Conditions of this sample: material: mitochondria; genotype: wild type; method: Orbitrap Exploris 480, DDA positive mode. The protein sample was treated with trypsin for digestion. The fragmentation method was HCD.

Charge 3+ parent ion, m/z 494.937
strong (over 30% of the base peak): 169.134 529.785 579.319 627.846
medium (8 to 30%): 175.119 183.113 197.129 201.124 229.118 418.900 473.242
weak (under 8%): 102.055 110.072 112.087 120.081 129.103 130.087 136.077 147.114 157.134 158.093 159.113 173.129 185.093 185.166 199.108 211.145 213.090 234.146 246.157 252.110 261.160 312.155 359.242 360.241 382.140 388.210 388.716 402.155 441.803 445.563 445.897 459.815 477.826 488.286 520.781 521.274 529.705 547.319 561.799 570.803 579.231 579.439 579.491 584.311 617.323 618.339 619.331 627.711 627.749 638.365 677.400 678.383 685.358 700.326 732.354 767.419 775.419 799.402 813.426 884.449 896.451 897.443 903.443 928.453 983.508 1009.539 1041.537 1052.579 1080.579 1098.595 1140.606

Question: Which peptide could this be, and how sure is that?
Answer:
  LDPVIGRDEEIAR (confidence 99%)

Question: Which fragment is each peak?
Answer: 175.119 = y1; 246.157 = y2; 359.242 = y3; 488.286 = y4; 617.323 = y5; 732.354 = y6; 473.242 = y8^2+; 529.785 = y9^2+; 579.319 = y10^2+; 627.846 = y11^2+; 418.900 = y11^3+; 685.358 = y12^2+; 229.118 = b2; 619.331 = b11^2+; 158.093 = y1-NH3; 928.453 = y8-NH3; 1041.537 = y9-NH3; 520.781 = y9-H2O^2+; 521.274 = y9-NH3^2+; 1140.606 = y10-NH3; 570.803 = y10-NH3^2+; 201.124 = a2; 169.134 = internal-PV-CO; 185.093 = internal-DP-CO; 197.129 = internal-PV; 213.090 = internal-DP; 312.155 = internal-DPV; 638.365 = internal-PVIGRD; 102.055 = imm(E); 112.087 = imm(R-NH3)